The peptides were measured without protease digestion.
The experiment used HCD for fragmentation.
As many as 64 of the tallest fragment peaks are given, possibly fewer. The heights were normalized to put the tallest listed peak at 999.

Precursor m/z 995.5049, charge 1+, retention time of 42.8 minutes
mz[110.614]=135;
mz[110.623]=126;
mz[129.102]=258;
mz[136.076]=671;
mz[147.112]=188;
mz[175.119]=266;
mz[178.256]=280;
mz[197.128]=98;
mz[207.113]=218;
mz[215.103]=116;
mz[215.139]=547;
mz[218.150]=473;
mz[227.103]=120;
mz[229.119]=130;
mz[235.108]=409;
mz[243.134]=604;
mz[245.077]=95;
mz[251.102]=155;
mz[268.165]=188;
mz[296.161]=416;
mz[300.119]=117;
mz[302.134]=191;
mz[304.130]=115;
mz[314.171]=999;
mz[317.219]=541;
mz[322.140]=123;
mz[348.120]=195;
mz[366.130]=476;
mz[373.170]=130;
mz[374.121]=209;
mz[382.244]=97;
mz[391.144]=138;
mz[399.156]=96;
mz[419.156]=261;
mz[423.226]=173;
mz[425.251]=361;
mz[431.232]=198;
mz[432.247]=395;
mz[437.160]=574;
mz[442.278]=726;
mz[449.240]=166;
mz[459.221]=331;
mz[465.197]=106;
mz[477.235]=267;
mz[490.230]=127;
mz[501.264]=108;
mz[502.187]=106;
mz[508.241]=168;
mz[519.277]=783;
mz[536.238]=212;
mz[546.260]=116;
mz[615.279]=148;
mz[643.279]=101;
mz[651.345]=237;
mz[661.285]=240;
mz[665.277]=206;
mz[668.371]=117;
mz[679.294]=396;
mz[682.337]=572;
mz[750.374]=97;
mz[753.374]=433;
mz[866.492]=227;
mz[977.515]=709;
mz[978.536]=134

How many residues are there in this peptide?
The peptide is 9 residues long.

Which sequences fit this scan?
EIAYSDVAK
Confidence: firm, 99%
Other possibilities: none found

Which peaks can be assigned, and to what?
314.171,b(3)
519.277,y(5)
136.076,immonium Y
243.134,b(2)
682.337,y(6)
215.139,a(2)
317.219,y(3)
366.130,int. YSD
218.150,y(2)
753.374,y(7)
235.108,int. AY
679.294,b(6)
432.247,y(4)
459.221,b(4)-18
477.235,b(4)
129.102,y(1)-18
661.285,b(6)-18
207.113,int. AY-28
348.120,int. YSD-18
302.134,int. SDV
147.112,y(1)
449.240,a(4)
251.102,int. YS
373.170,int. SDVA
322.140,int. AYS
546.260,b(5)-18
215.103,int. DV
304.130,int. AYS-18
501.264,y(5)-18
465.197,int. YSDV

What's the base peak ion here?
What appears at m/z 314.171 is b(3), namely the first 3 residues (EIA), charge 1+.